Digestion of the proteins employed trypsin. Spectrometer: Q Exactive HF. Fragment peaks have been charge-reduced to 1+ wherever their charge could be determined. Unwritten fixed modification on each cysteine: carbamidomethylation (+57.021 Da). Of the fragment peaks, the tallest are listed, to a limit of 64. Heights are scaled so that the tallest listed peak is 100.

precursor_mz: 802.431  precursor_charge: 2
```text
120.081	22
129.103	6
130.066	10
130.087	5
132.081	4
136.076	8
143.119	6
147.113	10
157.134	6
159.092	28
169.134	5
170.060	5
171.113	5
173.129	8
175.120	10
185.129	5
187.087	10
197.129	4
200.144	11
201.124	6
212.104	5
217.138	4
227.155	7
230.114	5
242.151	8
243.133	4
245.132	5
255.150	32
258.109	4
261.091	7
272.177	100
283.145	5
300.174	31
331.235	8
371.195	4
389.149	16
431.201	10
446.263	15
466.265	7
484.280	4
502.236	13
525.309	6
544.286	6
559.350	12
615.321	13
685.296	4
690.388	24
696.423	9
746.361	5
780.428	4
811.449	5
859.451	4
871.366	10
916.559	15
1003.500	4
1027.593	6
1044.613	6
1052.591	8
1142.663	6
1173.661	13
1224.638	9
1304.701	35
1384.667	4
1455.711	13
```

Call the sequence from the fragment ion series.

The precursor m/z of 802.431 at charge 2+ translates to a neutral mass of 1602.847 Da.

Series: y; read from: C-terminus; start: water plus a proton (19.018):
y1 147.113: +128.095 = K
y3 331.235: +184.122 = tentatively A + L/I, order unknown
y4 446.263: +115.028 = D
y5 559.350: +113.087 = L/I
y6 690.388: +131.038 = M
y8 916.559: +226.171 = a gap consistent with L/I + L/I
y9 1044.613: +128.054 = Q
y10 1173.661: +129.048 = E
y11 1304.701: +131.040 = M
The gap from the last y ion to the whole peptide (MH+) is 299.15, which corresponds to tentatively L/I + W, order unknown

From these steps alone: [299.15]MEQ[226.171]MLD[184.122]K. Leu and Ile weigh the same, so both are written L.

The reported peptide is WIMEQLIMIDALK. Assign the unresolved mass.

299.15 = WI (calculated 299.163)
226.171 = LI (calculated 226.168)
184.122 = AL (calculated 184.121)
The peptide's calculated mass is 1602.851 Da.

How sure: very high, 99%
Assignments:
- 147.113: y1
- 331.235: y3
- 446.263: y4
- 559.350: y5
- 690.388: y6
- 916.559: y8
- 1044.613: y9
- 1173.661: y10
- 1304.701: y11
- 300.174: b2
- 129.103: y1-H2O
- 130.087: y1-NH3
- 1027.593: y9-NH3
- 272.177: a2
- 157.134: internal AL-CO
- 185.129: internal AL
- 217.138: internal IM-CO
- 230.114: internal EQ-CO
- 242.151: internal QL
- 245.132: internal IM
- 258.109: internal EQ
- 261.091: internal ME
- 371.195: internal EQL
- 389.149: internal MEQ
- 431.201: internal MIDA
- 484.280: internal EQLI
- 502.236: internal IMEQ
- 159.092: immonium W